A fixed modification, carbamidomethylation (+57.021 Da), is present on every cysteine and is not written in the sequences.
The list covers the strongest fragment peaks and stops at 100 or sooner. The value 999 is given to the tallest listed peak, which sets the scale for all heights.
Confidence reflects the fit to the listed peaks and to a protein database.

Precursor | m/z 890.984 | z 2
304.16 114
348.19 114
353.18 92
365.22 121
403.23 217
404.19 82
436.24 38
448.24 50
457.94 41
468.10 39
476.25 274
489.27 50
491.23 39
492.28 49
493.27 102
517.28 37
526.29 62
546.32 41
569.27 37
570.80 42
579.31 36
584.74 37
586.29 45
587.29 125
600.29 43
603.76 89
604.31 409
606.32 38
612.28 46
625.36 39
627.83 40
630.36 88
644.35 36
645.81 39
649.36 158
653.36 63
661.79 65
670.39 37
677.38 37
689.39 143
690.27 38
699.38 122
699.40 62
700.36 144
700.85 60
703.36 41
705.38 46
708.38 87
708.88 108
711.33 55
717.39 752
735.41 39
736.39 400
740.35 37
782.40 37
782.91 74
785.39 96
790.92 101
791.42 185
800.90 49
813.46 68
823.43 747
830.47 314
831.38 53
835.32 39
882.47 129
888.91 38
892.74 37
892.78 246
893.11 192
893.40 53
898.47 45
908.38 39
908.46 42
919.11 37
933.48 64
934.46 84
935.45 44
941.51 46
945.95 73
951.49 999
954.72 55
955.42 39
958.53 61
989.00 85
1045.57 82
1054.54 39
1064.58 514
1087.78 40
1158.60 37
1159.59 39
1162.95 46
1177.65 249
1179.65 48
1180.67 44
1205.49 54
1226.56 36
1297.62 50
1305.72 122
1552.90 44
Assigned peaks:
304.16	y2
403.23	y3
649.36	y5
736.39	y6
823.43	y7
951.49	y8
1064.58	y9
1177.65	y10
1305.72	y11
653.36	y11²⁺
790.92	y13²⁺
348.19	b3
476.25	b4
604.31	b5
717.39	b6
830.47	b7
958.53	b8
1045.57	b9
933.48	y8-H2O
934.46	y8-NH3
644.35	y11-H2O²⁺
708.38	y12-H2O²⁺
708.88	y12-NH3²⁺
782.40	y13-NH3²⁺
586.29	b5-H2O
587.29	b5-NH3
699.38	b6-H2O
700.36	b6-NH3
813.46	b7-NH3
941.51	b8-NH3
689.39	a6
882.47	p-NH3²⁺
404.19	internal-FQQ
517.28	internal-LFQQ
791.42	y13²⁺+i
Peptide: SLFQQLIQSSFVVER [99%]
Mods: none
Elemental formula: C81H129N21O24
Calculated monoisotopic mass: 1779.9519 Da
Backbone bonds with an ion: 11 of 14
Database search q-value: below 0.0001
From protein: Signal transducer and activator of transcription 1-alpha/beta (STAT1, P42224)
Protein positions: 307-321

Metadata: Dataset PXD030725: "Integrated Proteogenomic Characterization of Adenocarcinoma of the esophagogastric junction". The biological source of the sample is Homo sapiens. Recorded for this sample: material: esophagogastric junction tissue. Digestion: trypsin. Data acquired on autoflex.